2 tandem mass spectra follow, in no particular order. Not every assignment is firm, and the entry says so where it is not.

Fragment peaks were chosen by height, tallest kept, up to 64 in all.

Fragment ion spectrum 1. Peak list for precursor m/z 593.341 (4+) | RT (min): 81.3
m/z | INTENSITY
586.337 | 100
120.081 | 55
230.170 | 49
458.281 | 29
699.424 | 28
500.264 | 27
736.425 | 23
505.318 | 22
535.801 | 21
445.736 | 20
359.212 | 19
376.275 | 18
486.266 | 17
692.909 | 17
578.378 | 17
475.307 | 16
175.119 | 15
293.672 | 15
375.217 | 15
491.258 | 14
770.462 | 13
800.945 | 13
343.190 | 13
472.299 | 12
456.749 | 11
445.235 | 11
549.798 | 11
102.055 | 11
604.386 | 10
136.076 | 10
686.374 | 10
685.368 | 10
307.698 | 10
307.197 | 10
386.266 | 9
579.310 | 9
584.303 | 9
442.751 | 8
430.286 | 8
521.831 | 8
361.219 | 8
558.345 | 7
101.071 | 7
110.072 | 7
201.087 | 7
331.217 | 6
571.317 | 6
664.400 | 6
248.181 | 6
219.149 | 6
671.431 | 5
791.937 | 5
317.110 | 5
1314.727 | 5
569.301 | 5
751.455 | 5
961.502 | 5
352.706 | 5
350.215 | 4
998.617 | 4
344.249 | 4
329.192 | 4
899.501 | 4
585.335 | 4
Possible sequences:
  (+229.16)-EVQLAESGGDLVK(+229.16)PGGSLR | 75%
  something unlisted | 25%
Precursor neutral mass: 2369.335 Da
Matched peaks: 175.119 is y1 | 293.672 is y6^2 | 472.299 is y7^2 | 521.831 is y8^2 | 578.378 is y9^2 | 664.400 is y11^2 | 692.909 is y12^2 | 736.425 is y13^2 | 800.945 is y14^2 | 359.212 is b1 | 458.281 is b2 | 586.337 is b3 | 699.424 is b4 | 770.462 is b5 | 899.501 is b6 | 569.301 is y6-17 | 791.937 is y14-18^2 | 331.217 is a1 | 430.286 is a2 | 558.345 is a3 | 671.431 is a4 | 201.087 is internal AE | 317.110 is internal SGGD | 101.071 is imm Q | 102.055 is imm E | 230.170 is whole tag

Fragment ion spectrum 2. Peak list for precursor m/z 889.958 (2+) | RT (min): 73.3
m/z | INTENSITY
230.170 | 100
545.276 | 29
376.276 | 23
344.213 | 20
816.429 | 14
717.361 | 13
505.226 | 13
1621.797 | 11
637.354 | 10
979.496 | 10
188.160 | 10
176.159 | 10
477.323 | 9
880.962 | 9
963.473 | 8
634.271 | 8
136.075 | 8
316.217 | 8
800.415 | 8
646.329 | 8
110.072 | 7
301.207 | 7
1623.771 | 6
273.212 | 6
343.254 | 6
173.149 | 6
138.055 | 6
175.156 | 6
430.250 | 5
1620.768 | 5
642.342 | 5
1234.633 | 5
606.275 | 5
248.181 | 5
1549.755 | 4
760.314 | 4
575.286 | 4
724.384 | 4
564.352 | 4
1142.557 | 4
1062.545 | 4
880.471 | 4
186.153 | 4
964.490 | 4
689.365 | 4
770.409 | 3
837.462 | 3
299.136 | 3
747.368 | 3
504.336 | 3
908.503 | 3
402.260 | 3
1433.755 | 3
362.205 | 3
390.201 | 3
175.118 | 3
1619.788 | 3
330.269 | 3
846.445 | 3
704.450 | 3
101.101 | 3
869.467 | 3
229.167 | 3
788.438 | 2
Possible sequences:
  (+229.16)-AEDTTVYYC(+57.02)AK(+229.16) | 75%
  something unlisted | 25%
Precursor neutral mass: 1777.901 Da
Matched peaks: 376.276 is y1 | 770.409 is y4 | 1234.633 is y8 | 301.207 is b1 | 430.250 is b2 | 545.276 is b3 | 646.329 is b4 | 747.368 is b5 | 846.445 is b6 | 273.212 is a1 | 402.260 is a2 | 136.075 is imm Y | 230.170 is whole tag

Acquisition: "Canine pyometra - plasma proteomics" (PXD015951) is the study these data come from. This sample is of Canis lupus familiaris origin. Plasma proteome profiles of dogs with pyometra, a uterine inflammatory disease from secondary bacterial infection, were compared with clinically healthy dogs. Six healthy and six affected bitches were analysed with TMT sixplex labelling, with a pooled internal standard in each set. The proteins had been digested by trypsin. MS used: Q Exactive Plus.